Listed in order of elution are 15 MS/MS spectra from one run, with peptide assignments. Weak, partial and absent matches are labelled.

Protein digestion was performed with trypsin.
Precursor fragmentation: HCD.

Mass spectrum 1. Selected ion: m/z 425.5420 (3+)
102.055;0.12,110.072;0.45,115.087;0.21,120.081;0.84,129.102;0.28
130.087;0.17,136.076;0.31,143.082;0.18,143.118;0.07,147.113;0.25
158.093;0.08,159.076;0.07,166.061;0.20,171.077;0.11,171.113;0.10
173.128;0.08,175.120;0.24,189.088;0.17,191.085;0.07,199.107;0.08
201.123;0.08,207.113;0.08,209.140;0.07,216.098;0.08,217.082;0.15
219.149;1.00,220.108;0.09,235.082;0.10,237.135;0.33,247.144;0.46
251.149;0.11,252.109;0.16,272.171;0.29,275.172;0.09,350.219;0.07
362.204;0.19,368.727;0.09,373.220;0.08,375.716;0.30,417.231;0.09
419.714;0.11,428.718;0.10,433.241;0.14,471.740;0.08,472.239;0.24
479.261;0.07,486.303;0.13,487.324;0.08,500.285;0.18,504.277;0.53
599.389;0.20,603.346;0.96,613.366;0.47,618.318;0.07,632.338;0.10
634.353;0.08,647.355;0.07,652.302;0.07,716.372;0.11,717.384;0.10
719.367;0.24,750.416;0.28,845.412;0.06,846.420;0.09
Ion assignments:
* 175.120 = y1
* 618.318 = y5
* 719.367 = y6
* 428.718 = y7++
* 143.082 = b2
* 158.093 = y1-NH3
* 419.714 = y7-H2O++
* 115.087 = a2
* 102.055 = imm. E
* 110.072 = imm. H
* 120.081 = imm. F
Rank 1: AAEFHTESVQR [0.75]

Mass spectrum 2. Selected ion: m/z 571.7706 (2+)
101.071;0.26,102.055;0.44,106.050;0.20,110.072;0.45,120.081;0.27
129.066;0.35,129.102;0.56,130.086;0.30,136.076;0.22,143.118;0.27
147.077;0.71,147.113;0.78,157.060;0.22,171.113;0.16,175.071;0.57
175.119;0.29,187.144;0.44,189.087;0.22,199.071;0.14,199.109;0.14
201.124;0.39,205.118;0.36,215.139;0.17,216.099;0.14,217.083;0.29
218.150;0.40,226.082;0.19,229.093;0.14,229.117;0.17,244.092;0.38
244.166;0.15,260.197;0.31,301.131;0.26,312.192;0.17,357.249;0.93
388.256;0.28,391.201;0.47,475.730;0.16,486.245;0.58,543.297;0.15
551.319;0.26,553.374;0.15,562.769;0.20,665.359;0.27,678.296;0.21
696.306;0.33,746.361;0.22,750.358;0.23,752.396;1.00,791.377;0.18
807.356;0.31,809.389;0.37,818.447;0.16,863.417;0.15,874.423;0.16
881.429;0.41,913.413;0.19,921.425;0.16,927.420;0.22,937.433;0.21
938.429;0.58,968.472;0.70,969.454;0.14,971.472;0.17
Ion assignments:
* 147.113 = y1
* 218.150 = y2
* 388.256 = y4
* 551.319 = y5
* 665.359 = y6
* 752.396 = y7
* 881.429 = y8
* 968.472 = y9
* 175.071 = b2
* 129.102 = y1-H2O
* 130.086 = y1-NH3
* 201.124 = y2-NH3
* 863.417 = y8-H2O
* 475.730 = y9-H2O++
* 157.060 = b2-H2O
* 244.092 = b3-H2O
* 147.077 = a2
* 562.769 = precursor-H2O++
* 102.055 = imm. E
* 136.076 = imm. Y
Rank 1: SSSESNYGLAK [0.99]

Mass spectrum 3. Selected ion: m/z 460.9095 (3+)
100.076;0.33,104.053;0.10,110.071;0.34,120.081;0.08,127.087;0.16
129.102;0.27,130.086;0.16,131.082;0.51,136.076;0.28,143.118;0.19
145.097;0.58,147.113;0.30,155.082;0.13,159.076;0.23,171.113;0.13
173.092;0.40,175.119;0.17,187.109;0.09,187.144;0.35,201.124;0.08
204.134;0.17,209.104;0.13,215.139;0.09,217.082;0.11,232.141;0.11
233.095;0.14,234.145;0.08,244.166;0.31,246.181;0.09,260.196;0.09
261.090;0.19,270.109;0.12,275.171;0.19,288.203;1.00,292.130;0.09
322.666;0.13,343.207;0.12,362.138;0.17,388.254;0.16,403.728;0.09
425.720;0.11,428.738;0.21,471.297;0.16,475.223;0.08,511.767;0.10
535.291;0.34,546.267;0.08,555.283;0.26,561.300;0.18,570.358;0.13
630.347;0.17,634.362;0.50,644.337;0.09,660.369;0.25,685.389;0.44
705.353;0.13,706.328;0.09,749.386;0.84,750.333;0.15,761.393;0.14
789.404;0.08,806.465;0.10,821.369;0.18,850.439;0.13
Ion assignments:
* 175.119 = y1
* 343.207 = y3
* 471.297 = y4
* 634.362 = y5
* 806.465 = y7
* 403.728 = y7++
* 511.767 = y9++
* 555.283 = y10++
* 159.076 = b2
* 546.267 = y10-H2O++
* 131.082 = a2
* 244.166 = a3
* 136.076 = imm. Y
Rank 1: SAISSETAYKPAR [0.99]

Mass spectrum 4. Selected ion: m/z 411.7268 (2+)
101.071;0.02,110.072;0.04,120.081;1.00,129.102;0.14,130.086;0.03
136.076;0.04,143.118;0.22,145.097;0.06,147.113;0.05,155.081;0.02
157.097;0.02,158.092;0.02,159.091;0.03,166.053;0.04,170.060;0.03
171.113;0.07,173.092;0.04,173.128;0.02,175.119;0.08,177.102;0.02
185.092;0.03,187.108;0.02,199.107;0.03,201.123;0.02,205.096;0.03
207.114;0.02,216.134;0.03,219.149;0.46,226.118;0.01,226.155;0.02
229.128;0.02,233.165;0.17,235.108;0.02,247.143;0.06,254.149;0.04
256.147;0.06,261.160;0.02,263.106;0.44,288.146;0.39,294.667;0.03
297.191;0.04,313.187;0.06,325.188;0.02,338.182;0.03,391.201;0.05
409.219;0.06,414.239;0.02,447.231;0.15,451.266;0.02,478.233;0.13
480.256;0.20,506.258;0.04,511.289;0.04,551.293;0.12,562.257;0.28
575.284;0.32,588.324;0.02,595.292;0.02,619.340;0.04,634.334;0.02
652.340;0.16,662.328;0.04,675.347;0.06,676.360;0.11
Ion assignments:
* 175.119 = y1
* 409.219 = y3
* 480.256 = y4
* 551.293 = y5
* 652.340 = y6
* 171.113 = b2
* 414.239 = b5
* 158.092 = y1-NH3
* 229.128 = y2-NH3
* 634.334 = y6-H2O
* 254.149 = b3-H2O
* 325.188 = b4-H2O
* 143.118 = a2
* 136.076 = imm. Y
Rank 1: GLTAAYAR [0.99]

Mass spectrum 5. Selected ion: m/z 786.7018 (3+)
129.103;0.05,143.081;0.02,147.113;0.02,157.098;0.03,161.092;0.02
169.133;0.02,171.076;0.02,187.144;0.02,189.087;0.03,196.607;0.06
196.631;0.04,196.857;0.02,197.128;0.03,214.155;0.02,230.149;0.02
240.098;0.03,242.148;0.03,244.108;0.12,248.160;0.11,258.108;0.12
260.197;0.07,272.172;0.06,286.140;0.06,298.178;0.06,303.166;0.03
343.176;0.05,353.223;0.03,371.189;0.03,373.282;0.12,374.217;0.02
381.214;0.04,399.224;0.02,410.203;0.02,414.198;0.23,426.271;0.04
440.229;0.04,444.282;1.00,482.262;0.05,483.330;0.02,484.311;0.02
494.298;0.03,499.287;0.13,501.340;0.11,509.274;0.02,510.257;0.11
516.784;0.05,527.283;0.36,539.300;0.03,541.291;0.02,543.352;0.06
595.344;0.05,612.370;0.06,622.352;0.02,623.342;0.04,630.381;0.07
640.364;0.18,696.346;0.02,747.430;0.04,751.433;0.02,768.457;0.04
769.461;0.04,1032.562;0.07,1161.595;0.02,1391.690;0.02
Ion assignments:
* 272.172 = y2
* 747.430 = y6
* 374.217 = y6++
* 1032.562 = y9
* 516.784 = y9++
* 1161.595 = y10
* 1391.690 = y12
* 696.346 = y12++
* 189.087 = b2
* 171.076 = b2-H2O
* 258.108 = b3-H2O
* 161.092 = a2
Rank 1: STSTTNDM(ox)ITEEPTSPHQIPR [0.85]

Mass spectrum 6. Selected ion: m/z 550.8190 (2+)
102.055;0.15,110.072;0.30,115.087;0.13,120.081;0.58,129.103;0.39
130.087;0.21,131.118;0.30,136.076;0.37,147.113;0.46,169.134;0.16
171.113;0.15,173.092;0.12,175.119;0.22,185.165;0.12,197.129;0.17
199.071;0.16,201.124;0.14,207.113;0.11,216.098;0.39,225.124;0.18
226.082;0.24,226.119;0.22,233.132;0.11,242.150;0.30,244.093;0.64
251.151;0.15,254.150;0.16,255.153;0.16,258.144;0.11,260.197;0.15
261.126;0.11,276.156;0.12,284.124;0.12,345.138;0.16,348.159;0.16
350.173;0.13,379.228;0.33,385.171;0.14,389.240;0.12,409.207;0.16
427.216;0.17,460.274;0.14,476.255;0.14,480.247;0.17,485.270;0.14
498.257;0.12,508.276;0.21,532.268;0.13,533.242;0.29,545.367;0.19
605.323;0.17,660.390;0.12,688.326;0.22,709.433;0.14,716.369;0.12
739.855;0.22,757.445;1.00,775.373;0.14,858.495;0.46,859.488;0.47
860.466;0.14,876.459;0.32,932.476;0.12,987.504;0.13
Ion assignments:
* 147.113 = y1
* 276.156 = y2
* 389.240 = y3
* 460.274 = y4
* 859.488 = y8
* 242.150 = b2
* 129.103 = y1-H2O
* 130.087 = y1-NH3
* 258.144 = y2-H2O
* 485.270 = y9-H2O++
* 225.124 = b2-NH3
* 102.055 = imm. E
Rank 1: IQTANIALEK [0.99]

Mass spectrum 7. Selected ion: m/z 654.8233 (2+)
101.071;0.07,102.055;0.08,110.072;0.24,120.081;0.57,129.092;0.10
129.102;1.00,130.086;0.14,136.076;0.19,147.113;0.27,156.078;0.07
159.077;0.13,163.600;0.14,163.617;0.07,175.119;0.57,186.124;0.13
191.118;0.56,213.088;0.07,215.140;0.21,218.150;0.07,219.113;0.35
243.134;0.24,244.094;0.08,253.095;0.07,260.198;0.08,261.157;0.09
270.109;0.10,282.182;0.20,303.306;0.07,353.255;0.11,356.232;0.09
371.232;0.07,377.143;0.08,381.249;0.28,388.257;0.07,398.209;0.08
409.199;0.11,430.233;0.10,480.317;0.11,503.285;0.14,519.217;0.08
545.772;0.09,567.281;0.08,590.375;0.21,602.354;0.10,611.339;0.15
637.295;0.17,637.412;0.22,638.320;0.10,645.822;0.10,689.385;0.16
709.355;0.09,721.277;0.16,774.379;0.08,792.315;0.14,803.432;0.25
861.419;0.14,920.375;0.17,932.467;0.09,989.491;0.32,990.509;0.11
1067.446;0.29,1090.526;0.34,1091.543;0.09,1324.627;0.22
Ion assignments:
* 147.113 = y1
* 260.198 = y2
* 388.257 = y3
* 503.285 = y4
* 602.354 = y5
* 689.385 = y6
* 803.432 = y7
* 932.467 = y8
* 989.491 = y9
* 1090.526 = y10
* 545.772 = y10++
* 219.113 = b2
* 129.102 = y1-H2O
* 130.086 = y1-NH3
* 371.232 = y3-NH3
* 191.118 = a2
* 645.822 = precursor-H2O++
* 101.071 = imm. Q
* 102.055 = imm. E
* 120.081 = imm. F
Rank 1: AFTGENSVDQIK [0.99]

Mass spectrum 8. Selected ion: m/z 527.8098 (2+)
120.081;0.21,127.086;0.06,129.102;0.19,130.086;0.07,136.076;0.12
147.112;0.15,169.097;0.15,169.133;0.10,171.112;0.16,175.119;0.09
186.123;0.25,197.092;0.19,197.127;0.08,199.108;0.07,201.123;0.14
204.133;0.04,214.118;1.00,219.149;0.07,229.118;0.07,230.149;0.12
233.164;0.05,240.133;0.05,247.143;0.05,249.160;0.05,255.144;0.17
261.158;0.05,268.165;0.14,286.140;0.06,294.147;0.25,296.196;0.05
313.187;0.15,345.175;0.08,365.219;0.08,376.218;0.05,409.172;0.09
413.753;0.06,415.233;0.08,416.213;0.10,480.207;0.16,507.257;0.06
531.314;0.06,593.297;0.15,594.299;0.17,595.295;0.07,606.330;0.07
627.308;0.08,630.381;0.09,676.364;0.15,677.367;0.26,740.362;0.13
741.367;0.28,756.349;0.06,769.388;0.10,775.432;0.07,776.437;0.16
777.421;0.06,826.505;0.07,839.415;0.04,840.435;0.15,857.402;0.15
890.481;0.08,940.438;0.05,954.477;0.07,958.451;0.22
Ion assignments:
* 147.112 = y1
* 204.133 = y2
* 531.314 = y5
* 630.381 = y6
* 826.505 = y8
* 413.753 = y8++
* 229.118 = b2
* 129.102 = y1-H2O
* 130.086 = y1-NH3
* 186.123 = y2-H2O
* 201.123 = a2
Rank 1: VEPVVVIDGK [0.80]

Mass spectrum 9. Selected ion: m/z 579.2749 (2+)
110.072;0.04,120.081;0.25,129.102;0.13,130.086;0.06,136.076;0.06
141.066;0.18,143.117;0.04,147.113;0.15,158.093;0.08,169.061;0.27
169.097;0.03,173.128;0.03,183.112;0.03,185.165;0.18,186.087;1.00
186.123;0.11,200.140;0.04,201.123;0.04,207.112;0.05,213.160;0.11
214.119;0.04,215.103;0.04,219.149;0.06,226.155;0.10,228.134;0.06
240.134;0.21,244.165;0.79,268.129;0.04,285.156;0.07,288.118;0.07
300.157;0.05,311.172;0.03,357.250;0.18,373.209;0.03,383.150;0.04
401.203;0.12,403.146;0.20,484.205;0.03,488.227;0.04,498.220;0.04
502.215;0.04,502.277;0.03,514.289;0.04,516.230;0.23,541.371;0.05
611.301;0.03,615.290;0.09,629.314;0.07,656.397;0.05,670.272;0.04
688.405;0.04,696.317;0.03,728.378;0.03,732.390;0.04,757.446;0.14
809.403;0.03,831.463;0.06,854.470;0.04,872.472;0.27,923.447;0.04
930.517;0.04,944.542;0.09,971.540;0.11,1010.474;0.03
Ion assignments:
* 147.113 = y1
* 696.317 = y6
* 809.403 = y7
* 923.447 = y8
* 1010.474 = y9
* 129.102 = y1-H2O
* 130.086 = y1-NH3
* 207.112 = a2
* 120.081 = imm. F
Rank 1: FSNLEDASFK [0.85]

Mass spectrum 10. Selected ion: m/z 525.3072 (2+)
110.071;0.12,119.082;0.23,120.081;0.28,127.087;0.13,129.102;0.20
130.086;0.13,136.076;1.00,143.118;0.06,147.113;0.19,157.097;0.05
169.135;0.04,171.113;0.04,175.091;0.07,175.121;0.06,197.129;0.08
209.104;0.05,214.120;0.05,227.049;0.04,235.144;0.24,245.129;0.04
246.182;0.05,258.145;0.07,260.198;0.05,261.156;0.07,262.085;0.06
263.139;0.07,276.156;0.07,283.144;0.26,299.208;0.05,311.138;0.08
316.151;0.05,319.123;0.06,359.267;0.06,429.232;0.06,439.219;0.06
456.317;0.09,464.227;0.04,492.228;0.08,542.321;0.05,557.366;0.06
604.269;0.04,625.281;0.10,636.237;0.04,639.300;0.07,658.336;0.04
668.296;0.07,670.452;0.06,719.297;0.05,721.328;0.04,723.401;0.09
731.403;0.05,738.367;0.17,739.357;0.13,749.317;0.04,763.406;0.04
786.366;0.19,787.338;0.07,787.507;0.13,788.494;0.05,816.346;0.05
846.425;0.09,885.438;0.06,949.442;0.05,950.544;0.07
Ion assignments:
* 147.113 = y1
* 261.156 = y2
* 723.401 = y6
* 950.544 = y9
* 157.097 = b2
* 214.120 = b3
* 130.086 = y1-NH3
* 542.321 = y5-H2O
* 129.102 = a2
* 136.076 = imm. Y
Rank 1: VGGIYSVLNK [0.75]

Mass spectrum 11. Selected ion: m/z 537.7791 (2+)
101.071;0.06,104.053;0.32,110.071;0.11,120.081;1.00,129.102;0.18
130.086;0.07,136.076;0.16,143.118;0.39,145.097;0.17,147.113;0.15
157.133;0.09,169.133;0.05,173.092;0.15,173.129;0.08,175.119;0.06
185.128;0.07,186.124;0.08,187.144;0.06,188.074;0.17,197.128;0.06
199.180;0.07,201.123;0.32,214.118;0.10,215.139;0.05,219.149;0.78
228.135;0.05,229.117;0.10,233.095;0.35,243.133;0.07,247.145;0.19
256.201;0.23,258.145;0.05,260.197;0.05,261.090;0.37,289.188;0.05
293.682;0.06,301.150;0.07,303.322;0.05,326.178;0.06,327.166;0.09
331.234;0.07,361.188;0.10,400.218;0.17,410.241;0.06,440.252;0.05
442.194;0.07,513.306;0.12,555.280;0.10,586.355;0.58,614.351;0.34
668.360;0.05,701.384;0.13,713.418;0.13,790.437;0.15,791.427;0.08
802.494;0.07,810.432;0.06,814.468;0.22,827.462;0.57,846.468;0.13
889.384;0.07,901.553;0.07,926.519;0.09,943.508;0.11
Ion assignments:
* 147.113 = y1
* 260.197 = y2
* 331.234 = y3
* 586.355 = y6
* 293.682 = y6++
* 701.384 = y7
* 814.468 = y8
* 943.508 = y9
* 261.090 = b2
* 129.102 = y1-H2O
* 130.086 = y1-NH3
* 233.095 = a2
* 327.166 = int(PSAA)
* 440.252 = int(PSAAL)
* 104.053 = imm. M
Rank 1: MEIDPSAALK [0.99]

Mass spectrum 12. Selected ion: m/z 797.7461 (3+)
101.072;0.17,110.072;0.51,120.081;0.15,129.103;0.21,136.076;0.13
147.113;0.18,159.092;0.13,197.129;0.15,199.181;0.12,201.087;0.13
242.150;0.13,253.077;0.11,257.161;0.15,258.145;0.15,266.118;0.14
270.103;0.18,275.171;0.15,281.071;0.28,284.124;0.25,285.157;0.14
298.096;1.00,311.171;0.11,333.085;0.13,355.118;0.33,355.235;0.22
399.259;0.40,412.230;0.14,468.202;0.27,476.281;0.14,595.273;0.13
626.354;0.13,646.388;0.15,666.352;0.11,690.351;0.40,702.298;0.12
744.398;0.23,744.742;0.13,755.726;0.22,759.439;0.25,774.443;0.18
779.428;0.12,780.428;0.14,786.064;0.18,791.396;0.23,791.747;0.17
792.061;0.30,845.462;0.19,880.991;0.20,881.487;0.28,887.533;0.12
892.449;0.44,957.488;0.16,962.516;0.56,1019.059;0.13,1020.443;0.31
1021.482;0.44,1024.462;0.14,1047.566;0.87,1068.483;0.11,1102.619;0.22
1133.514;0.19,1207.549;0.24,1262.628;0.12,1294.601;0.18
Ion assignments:
* 147.113 = y1
* 275.171 = y2
* 412.230 = y3
* 759.439 = y13++
* 845.462 = y15++
* 880.991 = y16++
* 962.516 = y17++
* 1019.059 = y18++
* 1047.566 = y19++
* 744.398 = y20+++
* 298.096 = b2
* 355.118 = b3
* 468.202 = b4
* 702.298 = b6
* 129.103 = y1-H2O
* 257.161 = y2-H2O
* 258.145 = y2-NH3
* 270.103 = a2
* 791.747 = precursor-H2O+++
* 201.087 = int(AE)
* 101.072 = imm. Q
* 110.072 = imm. H
* 136.076 = imm. Y
* 881.487 = y16++ iso1
Rank 1: C(cam)HGLYAGDIALRPEILAEHQK [0.90]

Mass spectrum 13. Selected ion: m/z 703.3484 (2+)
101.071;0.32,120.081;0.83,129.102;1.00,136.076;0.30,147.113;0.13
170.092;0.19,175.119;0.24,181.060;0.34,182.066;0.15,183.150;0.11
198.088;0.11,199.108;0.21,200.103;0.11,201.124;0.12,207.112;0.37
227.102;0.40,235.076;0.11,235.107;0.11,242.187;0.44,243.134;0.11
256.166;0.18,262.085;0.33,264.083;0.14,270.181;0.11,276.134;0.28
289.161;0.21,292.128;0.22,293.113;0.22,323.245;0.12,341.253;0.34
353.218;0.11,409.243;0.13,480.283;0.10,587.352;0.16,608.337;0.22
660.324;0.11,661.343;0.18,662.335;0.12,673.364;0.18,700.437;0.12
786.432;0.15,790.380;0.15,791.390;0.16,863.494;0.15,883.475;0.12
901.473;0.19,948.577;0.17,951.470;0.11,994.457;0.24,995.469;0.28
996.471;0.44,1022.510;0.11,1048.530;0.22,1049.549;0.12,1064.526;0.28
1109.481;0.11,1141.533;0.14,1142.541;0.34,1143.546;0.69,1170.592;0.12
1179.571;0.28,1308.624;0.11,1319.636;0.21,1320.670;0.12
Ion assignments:
* 175.119 = y1
* 673.364 = y5
* 901.473 = y7
* 1048.530 = y8
* 1179.571 = y9
* 1308.624 = y10
* 227.102 = b2
* 199.108 = a2
* 101.071 = imm. Q
* 120.081 = imm. F
Rank 1: PEMFDILQQER [0.90]

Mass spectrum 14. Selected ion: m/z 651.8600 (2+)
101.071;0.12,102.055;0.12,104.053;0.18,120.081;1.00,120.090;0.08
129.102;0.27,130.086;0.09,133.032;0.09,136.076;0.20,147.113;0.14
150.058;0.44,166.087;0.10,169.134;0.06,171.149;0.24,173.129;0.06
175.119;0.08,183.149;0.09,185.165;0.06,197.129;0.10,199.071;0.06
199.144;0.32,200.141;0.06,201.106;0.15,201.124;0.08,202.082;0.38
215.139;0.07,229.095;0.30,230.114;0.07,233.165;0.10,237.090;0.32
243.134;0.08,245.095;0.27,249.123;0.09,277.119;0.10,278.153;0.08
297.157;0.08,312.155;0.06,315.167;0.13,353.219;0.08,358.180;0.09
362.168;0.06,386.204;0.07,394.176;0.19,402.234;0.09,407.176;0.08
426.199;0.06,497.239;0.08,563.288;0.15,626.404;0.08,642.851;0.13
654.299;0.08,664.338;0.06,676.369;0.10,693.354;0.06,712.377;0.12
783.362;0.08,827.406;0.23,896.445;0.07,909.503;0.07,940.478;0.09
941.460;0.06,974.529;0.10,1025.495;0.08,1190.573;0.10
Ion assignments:
* 147.113 = y1
* 278.153 = y2
* 563.288 = y5
* 676.369 = y6
* 974.529 = y9
* 386.204 = b4
* 129.102 = y1-H2O
* 130.086 = y1-NH3
* 199.071 = b2-NH3
* 312.155 = b3-NH3
* 497.239 = b5-NH3
* 101.071 = a1
* 642.851 = precursor-H2O++
* 102.055 = imm. E
* 104.053 = imm. M
Rank 1: QSIGQLIGEVMK [0.90]

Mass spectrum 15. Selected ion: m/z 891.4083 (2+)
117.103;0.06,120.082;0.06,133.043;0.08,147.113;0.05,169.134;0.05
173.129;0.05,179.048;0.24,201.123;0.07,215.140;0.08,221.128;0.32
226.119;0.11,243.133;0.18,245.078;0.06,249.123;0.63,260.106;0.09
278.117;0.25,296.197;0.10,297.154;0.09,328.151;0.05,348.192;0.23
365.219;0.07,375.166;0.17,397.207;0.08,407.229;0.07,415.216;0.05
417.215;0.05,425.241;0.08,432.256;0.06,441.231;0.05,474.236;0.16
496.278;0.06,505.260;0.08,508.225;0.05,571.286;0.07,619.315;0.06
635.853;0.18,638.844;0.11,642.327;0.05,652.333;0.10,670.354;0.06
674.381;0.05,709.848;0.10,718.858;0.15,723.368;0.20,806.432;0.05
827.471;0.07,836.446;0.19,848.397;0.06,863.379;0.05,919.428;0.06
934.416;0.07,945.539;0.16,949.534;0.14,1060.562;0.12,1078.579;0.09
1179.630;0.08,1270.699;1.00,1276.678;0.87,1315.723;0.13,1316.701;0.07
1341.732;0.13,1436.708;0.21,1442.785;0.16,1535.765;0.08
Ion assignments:
* 179.048 = y1
* 278.117 = y2
* 474.236 = y4
* 848.397 = y7
* 919.428 = y8
* 863.379 = b7
* 934.416 = b8
* 260.106 = y2-H2O
* 133.043 = imm. C(cam)
Rank 1: EYDELNVAPYNPVVC(cam) [0.80]